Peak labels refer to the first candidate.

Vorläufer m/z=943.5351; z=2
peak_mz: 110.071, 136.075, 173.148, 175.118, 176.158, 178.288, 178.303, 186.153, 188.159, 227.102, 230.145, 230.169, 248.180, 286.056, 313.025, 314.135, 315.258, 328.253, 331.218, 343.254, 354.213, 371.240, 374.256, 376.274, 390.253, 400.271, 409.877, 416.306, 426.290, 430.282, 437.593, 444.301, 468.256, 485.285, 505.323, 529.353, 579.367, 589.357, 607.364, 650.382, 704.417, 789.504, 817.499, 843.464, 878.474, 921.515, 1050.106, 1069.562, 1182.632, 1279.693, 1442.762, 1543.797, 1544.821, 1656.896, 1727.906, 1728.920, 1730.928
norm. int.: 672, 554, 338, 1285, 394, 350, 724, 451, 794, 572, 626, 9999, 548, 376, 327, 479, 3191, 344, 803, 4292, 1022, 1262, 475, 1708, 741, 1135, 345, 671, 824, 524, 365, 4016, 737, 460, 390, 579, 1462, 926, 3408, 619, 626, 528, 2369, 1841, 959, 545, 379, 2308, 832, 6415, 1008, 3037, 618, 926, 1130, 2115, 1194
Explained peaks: 175.118 [y1], 371.240 [y3], 485.285 [y4], 843.464 [y8], 1069.562 [y10], 1182.632 [y11], 1279.693 [y12], 1442.762 [y13], 1543.797 [y14], 343.254 [b1], 444.301 [b2], 607.364 [b3], 704.417 [b4], 817.499 [b5], 354.213 [y3-NH3], 468.256 [y4-NH3], 426.290 [b2-H2O], 589.357 [b3-H2O], 315.258 [a1], 416.306 [a2], 579.367 [a3], 789.504 [a5], 227.102 [internal PE], 314.135 [internal PES], 136.075 [imm. Y], 230.169 [intact tag]
Proposed sequence: (tmt)-ITYPLPESLTGNPVR
Probability correct: 99%
Runners-up: none found
Modified residues: a TMT 6/10/11-plex tag on the N-terminus
Elemental formula: C83[13C]4H141N20[15N]O25
Precursor error: +2.4 ppm
Share of listed intensity explained: 72%
Bonds covered: 9 of 14
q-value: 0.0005
Order not shown by the fragments: P6-E7, S8-G11, P13-V14

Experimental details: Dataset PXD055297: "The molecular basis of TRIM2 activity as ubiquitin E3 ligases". Species in the dataset: Homo sapiens and Mus musculus. Experimental condition: method: TMT isobaric labelling, high pH reversed-phase fractionation, nanoLC-MS/MS DDA; fraction: fraction 3. Digestion protease: trypsin. Fragmented by HCD.